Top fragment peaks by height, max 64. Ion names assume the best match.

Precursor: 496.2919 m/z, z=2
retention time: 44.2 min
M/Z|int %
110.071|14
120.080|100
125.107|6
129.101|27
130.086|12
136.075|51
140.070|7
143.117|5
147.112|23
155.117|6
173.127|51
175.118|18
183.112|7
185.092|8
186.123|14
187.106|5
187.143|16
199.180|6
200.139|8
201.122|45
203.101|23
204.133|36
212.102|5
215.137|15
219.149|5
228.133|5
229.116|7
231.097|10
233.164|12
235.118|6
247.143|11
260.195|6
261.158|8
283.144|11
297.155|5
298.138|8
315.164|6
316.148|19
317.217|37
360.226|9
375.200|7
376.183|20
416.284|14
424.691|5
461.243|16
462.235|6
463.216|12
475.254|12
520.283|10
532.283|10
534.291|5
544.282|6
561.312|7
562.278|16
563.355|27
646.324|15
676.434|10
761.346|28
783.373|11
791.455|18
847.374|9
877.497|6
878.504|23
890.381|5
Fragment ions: y1 +K = 147.112, y2 +G = 204.133, y3 +I = 317.217, y4 +V = 416.284, y5 +F = 563.355, y6 +I = 676.434, y7 +N(+0.98) = 791.455, y8 +S = 878.504, b2 +LS = 201.122, b3 +N(+0.98) = 316.148, y1-H2O = 129.101, y1-NH3 = 130.086, y2-H2O = 186.123, y2-NH3 = 187.106, b2-H2O = 183.112, b3-H2O = 298.138, a2 = 173.127, FV-CO internal = 219.149, N(+0.98)I internal = 229.116, IF-CO internal = 233.164, FV internal = 247.143, IF internal = 261.158, IFV internal = 360.226, N(+0.98)IF internal = 376.183, SN(+0.98)IF internal = 463.216, N(+0.98)IFV internal = 475.254, imm. F = 120.080
Match: LSN(+0.98)IFVIGK
Confidence: very strong, 99%
Calculated monoisotopic mass: 990.5750 Da | Cleavages seen: 8 of 8 | Protein's organism: Homo sapiens

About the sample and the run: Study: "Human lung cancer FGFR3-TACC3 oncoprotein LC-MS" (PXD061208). In terms of species, the sample is from Homo sapiens. Recorded for this sample: strain: A549; material: cell lysate immunoprecipitate; extract: anti-FLAG immunoprecipitation. Proteins were digested with trypsin. Fragmentation by HCD; spectra measured on Orbitrap Exploris 480.